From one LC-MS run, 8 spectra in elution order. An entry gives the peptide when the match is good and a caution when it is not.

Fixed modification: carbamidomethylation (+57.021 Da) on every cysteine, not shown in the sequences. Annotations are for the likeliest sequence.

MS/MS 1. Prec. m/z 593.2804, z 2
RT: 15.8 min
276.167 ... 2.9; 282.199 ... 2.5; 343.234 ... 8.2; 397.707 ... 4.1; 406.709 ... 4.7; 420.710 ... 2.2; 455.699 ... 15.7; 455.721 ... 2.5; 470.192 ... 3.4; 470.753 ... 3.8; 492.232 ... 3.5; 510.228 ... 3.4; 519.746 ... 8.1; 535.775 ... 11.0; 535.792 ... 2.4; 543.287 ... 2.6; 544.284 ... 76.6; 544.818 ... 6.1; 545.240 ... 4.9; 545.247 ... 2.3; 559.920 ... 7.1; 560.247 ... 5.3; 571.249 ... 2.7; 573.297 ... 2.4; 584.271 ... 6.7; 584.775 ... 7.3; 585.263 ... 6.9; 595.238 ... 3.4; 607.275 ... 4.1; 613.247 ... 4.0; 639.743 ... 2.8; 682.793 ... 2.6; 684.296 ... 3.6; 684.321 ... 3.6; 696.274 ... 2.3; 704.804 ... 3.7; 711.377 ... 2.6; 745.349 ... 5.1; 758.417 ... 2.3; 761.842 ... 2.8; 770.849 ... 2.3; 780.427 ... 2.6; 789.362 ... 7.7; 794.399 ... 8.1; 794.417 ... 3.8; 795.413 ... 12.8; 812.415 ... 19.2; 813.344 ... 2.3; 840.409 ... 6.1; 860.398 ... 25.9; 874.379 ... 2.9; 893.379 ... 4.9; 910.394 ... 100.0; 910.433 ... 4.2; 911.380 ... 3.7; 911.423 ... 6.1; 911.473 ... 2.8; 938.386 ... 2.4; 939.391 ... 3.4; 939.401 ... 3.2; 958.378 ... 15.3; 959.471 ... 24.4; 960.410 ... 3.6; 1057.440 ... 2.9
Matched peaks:
343.234	y3
510.228	y4
684.296	y6
813.344	y7
910.394	y8
455.699	y8^2+
519.746	y9^2+
276.167	b2
812.415	y8-98
406.709	y8-98^2+
470.753	y9-98^2+
745.349	b7-98
544.284	precursor-98^2+
584.271	precursor-18^2+
584.775	precursor-17^2+
Shortlist:
- FKPESSS[+79.9663]PVK, 0.90
Molecular formula: C50H81N12O19P
Intensity explained: 51%
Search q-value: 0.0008
Organism: Homo sapiens

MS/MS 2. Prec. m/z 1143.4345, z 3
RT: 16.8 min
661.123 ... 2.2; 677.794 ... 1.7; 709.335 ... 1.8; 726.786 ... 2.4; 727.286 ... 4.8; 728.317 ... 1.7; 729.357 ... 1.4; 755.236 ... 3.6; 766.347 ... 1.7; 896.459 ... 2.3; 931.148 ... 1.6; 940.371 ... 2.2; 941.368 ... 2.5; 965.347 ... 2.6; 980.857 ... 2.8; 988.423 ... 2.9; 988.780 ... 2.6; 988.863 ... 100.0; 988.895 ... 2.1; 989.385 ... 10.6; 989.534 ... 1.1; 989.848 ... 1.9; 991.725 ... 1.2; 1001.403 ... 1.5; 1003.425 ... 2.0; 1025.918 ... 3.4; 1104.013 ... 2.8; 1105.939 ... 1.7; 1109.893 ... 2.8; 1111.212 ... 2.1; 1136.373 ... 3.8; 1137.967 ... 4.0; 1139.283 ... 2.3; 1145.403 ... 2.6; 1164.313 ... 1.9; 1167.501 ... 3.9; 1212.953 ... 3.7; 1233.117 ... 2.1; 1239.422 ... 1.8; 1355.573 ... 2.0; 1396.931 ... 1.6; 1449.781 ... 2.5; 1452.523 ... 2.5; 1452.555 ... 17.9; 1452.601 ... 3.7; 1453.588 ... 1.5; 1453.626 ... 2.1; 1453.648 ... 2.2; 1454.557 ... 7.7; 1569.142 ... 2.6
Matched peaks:
1452.555	y10
726.786	y10^2+
1452.523	y21^2+
988.863	b16^2+
1212.953	b19^2+
1025.918	y15-17^2+
Shortlist:
- SDPPQCHT[+79.9663]DQDCLGERKCCY[+79.9663]LHCGFK, 0.20
- S[+79.9663]DPPQCHTDQDCLGERKCCY[+79.9663]LHCGFK, 0.20
- S[+79.9663]DPPQCHT[+79.9663]DQDCLGERKCCYLHCGFK, 0.15
Too few site-determining ions to place the modification firmly.

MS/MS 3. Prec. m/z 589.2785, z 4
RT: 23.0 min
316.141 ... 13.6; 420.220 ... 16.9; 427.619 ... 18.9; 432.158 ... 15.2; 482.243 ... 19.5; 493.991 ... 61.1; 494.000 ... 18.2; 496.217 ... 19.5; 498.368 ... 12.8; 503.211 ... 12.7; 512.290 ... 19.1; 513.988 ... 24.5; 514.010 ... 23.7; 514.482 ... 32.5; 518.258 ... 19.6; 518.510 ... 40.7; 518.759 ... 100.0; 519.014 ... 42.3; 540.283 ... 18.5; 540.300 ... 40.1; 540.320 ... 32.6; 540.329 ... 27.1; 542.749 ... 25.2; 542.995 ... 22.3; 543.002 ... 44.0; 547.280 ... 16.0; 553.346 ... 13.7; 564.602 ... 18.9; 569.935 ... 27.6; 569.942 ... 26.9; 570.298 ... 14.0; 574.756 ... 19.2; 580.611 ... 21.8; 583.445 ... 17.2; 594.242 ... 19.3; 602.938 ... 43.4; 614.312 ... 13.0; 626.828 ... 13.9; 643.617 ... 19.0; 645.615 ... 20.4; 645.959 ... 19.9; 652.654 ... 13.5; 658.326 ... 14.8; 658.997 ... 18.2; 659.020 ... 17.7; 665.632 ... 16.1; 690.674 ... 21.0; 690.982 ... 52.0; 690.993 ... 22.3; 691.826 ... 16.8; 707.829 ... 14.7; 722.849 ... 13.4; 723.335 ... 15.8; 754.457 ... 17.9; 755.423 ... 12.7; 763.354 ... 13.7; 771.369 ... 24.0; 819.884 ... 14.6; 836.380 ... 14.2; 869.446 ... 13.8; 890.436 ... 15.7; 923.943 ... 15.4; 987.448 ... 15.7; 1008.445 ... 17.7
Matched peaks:
574.756	y10^2+
722.849	y13^2+
482.243	y13^3+
771.369	y14^2+
987.448	y18^2+
690.982	y19^3+
723.335	y20^3+
Shortlist:
- VSPPPAPS[+79.9663]PPKAPDTNKEDDSK, 0.70
- VS[+79.9663]PPPAPSPPKAPDTNKEDDSK, 0.15
Too few site-determining ions to place the modification firmly.
Organism: Homo sapiens

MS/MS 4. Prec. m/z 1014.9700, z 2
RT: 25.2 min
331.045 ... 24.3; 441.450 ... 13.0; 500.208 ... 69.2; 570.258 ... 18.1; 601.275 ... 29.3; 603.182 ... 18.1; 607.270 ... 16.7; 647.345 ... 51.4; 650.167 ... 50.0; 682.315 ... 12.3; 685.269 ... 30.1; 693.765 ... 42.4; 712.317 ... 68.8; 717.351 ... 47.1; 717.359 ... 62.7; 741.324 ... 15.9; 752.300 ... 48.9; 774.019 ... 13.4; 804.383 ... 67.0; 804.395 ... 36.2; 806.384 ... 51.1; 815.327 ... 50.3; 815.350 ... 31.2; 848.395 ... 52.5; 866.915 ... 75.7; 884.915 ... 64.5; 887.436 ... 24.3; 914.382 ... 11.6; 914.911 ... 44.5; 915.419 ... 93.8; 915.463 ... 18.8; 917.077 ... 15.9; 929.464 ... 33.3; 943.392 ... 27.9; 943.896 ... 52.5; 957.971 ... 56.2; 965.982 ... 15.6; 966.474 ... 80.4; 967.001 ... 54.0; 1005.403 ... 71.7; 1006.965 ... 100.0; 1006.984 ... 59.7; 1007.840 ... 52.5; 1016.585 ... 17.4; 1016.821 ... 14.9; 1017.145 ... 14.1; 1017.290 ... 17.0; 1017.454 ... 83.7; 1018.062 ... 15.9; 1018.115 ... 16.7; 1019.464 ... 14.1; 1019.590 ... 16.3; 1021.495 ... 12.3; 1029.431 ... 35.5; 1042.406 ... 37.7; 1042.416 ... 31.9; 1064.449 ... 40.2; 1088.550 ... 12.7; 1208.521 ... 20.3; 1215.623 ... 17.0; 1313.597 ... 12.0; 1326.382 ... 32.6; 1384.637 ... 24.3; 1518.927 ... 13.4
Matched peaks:
647.345	y6
1029.431	y9
914.911	y17^2+
717.359	b7
804.383	b8
1215.623	b12
1208.521	y11-17
965.982	precursor-98^2+
915.419	y17^2+ isotope
Shortlist:
- LSPQGYASPVSQS[+79.9663]PQTSSK, 0.85
Molecular formula: C83H134N23O34P
Intensity explained: 17%
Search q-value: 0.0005
Organism: Homo sapiens

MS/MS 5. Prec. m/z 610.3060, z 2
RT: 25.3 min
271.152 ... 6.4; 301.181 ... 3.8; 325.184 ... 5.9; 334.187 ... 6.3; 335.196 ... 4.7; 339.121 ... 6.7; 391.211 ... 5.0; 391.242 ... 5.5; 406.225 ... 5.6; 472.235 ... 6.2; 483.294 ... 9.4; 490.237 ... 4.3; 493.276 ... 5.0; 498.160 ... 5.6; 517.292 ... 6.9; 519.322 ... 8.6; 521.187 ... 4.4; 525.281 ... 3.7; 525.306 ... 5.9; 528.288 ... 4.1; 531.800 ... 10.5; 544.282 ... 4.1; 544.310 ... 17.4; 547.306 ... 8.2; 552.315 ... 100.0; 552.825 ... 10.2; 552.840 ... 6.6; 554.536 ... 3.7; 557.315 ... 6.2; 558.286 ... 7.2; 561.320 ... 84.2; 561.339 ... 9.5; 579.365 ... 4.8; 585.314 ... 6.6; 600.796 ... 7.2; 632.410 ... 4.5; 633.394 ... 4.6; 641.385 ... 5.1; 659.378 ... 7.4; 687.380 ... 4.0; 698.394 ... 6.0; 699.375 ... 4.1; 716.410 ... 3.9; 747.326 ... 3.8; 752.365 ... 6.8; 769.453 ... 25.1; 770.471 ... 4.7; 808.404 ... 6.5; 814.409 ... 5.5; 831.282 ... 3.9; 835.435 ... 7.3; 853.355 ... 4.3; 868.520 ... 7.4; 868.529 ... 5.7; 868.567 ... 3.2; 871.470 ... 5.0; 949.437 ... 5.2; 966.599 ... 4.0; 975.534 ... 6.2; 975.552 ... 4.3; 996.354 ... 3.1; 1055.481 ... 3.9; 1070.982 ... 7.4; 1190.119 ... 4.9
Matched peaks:
335.196	y3
406.225	y4
519.322	y5
632.410	y6
769.453	y7
868.529	y8
483.294	y9^2+
490.237	b5-98
716.410	b7-98
975.534	b10-98
1055.481	b10-18
561.320	precursor-98^2+
334.187	int. PVH
Shortlist:
- S[+79.9663]SPVHIIATSK, 0.65
- SS[+79.9663]PVHIIATSK, 0.35
Too few site-determining ions to place the modification firmly.
Organism: Homo sapiens

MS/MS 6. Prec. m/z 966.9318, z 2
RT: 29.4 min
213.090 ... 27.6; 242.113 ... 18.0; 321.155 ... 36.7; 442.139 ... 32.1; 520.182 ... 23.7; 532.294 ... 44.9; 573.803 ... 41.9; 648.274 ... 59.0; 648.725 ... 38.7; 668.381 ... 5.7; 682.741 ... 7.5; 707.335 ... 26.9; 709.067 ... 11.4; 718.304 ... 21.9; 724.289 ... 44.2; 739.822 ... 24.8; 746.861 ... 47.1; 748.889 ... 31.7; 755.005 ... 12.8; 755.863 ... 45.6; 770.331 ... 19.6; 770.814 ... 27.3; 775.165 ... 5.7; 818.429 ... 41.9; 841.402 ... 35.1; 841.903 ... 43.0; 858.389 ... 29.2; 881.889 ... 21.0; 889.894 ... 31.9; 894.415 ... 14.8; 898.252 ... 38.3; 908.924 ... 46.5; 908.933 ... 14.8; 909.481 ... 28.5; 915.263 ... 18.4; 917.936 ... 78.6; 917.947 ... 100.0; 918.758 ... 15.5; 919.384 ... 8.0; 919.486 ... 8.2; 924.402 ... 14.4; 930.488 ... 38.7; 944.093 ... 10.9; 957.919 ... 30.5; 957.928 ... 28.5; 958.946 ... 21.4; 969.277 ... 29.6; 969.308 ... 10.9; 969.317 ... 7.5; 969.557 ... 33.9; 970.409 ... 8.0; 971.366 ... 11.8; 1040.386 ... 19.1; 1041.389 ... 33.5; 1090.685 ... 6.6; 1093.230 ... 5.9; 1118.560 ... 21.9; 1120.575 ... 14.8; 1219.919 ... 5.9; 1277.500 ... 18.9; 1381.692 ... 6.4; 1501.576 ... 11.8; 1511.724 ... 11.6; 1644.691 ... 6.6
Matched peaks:
707.335	y13^2+
755.863	y14^2+
889.894	y16^2+
242.113	b3
520.182	b5
648.274	b6
1040.386	b10
746.861	y14-18^2+
739.822	b15-98^2+
917.936	precursor-98^2+
957.919	precursor-18^2+
Shortlist:
- GPST[+79.9663]PKS[+79.9663]PGASNFSTLPK, 0.75

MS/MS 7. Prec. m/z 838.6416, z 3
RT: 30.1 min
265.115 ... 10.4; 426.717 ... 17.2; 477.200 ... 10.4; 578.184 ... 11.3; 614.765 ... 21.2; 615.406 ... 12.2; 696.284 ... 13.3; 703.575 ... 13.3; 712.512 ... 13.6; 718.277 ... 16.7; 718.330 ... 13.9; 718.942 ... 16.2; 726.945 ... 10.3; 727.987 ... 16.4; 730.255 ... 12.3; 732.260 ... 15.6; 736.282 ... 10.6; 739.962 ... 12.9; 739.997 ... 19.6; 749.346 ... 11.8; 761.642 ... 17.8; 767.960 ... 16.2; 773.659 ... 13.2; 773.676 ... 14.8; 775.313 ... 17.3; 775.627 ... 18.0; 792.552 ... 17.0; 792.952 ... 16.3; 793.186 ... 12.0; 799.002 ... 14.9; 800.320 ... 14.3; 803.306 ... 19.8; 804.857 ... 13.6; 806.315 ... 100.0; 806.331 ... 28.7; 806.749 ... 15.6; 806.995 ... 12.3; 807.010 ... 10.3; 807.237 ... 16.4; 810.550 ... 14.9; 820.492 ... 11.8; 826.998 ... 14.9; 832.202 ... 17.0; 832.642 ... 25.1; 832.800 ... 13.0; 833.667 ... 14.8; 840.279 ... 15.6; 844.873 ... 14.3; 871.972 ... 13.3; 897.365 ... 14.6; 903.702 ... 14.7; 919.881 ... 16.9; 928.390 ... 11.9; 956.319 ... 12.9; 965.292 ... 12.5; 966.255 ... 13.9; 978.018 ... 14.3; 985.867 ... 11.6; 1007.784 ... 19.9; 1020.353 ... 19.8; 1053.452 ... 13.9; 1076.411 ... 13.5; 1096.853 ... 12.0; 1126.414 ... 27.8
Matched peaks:
614.765	y9^2+
696.284	y10^2+
897.365	y14^2+
265.115	b2
928.390	y15-98^2+
1076.411	y17-98^2+
832.642	precursor-18^3+
Shortlist:
- TYS[+79.9663]ECEDGTYS[+79.9663]PEISWHHR, 0.30
- TYSECEDGTY[+79.9663]S[+79.9663]PEISWHHR, 0.20
- TYS[+79.9663]ECEDGTYSPEIS[+79.9663]WHHR, 0.15
- TYSECEDGTY[+79.9663]SPEIS[+79.9663]WHHR, 0.10
Too few site-determining ions to place the modification firmly.

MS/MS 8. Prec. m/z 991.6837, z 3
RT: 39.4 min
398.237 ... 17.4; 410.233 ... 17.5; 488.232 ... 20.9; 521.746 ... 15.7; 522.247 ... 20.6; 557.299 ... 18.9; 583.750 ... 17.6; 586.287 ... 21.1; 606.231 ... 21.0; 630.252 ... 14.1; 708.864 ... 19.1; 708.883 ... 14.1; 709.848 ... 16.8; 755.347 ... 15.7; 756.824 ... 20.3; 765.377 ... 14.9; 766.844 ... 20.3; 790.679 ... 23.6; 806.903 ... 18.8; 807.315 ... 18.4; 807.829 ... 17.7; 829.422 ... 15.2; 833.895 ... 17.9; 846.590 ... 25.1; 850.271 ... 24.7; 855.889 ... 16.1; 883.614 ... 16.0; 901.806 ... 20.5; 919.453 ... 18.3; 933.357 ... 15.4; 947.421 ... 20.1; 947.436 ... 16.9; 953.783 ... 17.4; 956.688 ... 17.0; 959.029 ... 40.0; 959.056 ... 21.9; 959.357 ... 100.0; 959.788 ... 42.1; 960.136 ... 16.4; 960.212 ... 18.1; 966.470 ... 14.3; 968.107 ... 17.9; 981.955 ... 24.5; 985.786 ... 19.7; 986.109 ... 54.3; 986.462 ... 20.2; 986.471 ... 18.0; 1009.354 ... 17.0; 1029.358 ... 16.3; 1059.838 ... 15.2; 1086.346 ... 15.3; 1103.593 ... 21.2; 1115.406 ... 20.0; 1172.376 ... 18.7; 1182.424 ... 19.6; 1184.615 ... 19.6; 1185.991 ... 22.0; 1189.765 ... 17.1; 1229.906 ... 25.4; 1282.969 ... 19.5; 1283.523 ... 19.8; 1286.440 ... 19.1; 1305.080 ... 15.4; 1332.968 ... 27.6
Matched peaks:
1172.376	y18^2+
1229.906	y19^2+
630.252	b5
901.806	y14-17^2+
1009.354	y16-98^2+
1282.969	y21-98^2+
959.029	precursor-98^3+
959.357	precursor-98^3+ isotope
Shortlist:
- YFGFDDLS[+79.9663]ES[+79.9663]EDDEDDDCQVERK, 0.60

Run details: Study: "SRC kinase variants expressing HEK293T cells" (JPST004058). The sample analysed here came from Homo sapiens. Sample details: strain: HEK293T; material: cell lysate; extract: TiO2 phosphopeptide enrichment; genotype: GFP only (control). Protein cleavage by trypsin.